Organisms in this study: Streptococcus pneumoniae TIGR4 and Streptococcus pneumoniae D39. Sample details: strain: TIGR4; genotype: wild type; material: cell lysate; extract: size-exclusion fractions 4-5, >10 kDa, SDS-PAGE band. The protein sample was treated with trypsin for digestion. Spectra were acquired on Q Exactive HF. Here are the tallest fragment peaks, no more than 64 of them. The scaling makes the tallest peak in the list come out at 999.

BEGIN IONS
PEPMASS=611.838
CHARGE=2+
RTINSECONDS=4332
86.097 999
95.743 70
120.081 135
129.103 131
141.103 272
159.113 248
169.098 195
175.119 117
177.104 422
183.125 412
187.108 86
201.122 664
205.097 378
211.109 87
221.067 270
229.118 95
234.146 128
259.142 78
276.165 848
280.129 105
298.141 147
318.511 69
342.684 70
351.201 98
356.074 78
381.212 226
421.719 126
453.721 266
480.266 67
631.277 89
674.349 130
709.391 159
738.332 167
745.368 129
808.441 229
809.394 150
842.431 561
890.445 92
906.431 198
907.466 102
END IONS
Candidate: EVSVVNTLFSK (high)
Molecular formula: C55H91N13O18
Matched intensity: 34%
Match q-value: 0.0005
Source protein: Catabolite control protein A (ccpA, A0A0H2ZQ65)
Residues: 109-119
Observed mass: 1221.661 Da
Stretches of unproven order: E1-V2, S3-V4, N6-L8, S10-K11
Identified fragments:
L/I immonium 86.10
F immonium 120.08
y1-H2O 129.10
a2 201.12
b2-H2O 211.11
b2 229.12
y2 234.15
b3-H2O 298.14
y3 381.21
y6 709.39
y7 808.44